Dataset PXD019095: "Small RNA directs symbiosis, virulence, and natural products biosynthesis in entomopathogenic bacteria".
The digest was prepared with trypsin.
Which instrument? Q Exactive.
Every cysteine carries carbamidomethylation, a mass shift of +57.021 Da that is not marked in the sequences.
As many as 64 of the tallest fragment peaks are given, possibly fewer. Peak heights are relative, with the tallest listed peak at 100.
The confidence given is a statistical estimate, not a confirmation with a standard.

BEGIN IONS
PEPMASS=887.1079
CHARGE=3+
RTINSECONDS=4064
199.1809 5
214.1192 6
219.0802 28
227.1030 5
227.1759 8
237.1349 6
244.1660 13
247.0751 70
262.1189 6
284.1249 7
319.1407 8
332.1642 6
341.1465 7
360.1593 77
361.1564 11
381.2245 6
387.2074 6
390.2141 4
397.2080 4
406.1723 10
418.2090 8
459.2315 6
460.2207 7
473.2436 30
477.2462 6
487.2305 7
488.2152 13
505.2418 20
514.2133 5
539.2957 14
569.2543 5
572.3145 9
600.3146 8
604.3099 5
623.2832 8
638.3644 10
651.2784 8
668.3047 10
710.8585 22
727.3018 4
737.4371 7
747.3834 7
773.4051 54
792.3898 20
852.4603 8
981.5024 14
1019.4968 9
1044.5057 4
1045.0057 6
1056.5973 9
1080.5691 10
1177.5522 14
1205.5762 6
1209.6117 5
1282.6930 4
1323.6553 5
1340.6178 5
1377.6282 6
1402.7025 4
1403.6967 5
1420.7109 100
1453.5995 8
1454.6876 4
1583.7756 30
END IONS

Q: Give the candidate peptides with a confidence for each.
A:
1) DMILVSGFNVYPNEVEDVVSAHPK (99%)

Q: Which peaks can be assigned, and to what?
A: y2 at 244.1660, y3 at 381.2245, y5 at 539.2957, y6 at 638.3644, y7 at 737.4371, y8 at 852.4603, y9 at 981.5024, y10 at 1080.5691, y11 at 1209.6117, y12 at 1323.6553, y13 at 1420.7109, y13²⁺ at 710.8585, y14 at 1583.7756, y14²⁺ at 792.3898, y19²⁺ at 1044.5057, b2 at 247.0751, b3 at 360.1593, b4 at 473.2436, b5 at 572.3145, y13-H2O at 1402.7025, a2 at 219.0802, a3 at 332.1642, IL-CO internal at 199.1809, NV internal at 214.1192, IL internal at 227.1759, FN internal at 262.1189, GFN internal at 319.1407, PNE internal at 341.1465, SGFN internal at 406.1723, GFNV internal at 418.2090, PNEVE internal at 569.2543, b3 M+1 at 361.1564, y19²⁺ M+1 at 1045.0057, y13-H2O M+1 at 1403.6967
Probable co-eluting peptide: HVSYLFTGNWNGPEGLIPSDDVLK, 3+, precursor 886.78. Ions: b2 at 237.1349, b4 at 487.2305, b5 at 600.3146, b6 at 747.3834, y7 at 773.4051, b9 at 1019.4968, y10 at 1056.5973, b10 at 1205.5762, y12 at 1282.6930